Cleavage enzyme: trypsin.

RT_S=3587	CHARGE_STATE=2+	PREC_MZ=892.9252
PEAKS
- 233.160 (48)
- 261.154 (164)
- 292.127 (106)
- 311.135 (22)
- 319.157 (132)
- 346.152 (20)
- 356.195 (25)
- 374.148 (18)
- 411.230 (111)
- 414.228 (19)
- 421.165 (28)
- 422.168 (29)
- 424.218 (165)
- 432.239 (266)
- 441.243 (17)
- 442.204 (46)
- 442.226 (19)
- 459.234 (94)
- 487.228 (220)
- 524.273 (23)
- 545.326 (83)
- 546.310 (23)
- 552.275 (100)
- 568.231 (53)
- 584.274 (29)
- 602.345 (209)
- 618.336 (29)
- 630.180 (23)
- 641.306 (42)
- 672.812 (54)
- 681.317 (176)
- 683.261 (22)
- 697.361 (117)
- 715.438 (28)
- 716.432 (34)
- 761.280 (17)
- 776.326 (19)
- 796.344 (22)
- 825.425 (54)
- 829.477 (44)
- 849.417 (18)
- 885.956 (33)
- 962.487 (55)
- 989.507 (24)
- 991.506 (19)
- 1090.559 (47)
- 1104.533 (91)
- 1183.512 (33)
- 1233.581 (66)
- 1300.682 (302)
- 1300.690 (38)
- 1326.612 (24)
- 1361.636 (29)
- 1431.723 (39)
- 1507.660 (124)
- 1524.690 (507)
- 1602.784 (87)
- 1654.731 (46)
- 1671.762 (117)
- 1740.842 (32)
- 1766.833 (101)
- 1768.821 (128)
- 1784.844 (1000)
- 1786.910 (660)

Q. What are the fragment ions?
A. 233.160 (a2), 261.154 (b2), 319.157 (y3), 414.228 (y4-H2O), 424.218 (b3), 432.239 (y4), 545.326 (y5), 552.275 (b4), 602.345 (y6), 672.812 (y12-NH3 2+), 681.317 (b5), 715.438 (y7), 796.344 (b6), 829.477 (y8), 989.507 (y9), 1104.533 (y10), 1183.512 (b9), 1233.581 (y11), 1361.636 (y12), 1507.660 (y13-NH3), 1524.690 (y13), 1654.731 (y14-NH3), 1671.762 (y14), 1784.844 (p)

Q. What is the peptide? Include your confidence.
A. IFYQEDC[Carbamidomethyl]NLGLLDGK
Confidence in the match: very high
Not ruled out: n/a

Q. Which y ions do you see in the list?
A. y3, y4, y5, y6, y7, y8, y9, y10, y11, y12, y13 and y14.

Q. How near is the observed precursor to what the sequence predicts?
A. Expected m/z 892.9298; deviation -5.2 ppm.

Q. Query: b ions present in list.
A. b2, b3, b4, b5, b6 and b9.

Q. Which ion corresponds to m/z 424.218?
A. At m/z 424.218: b3, corresponding to the first 3 residues (IFY), charge 1+.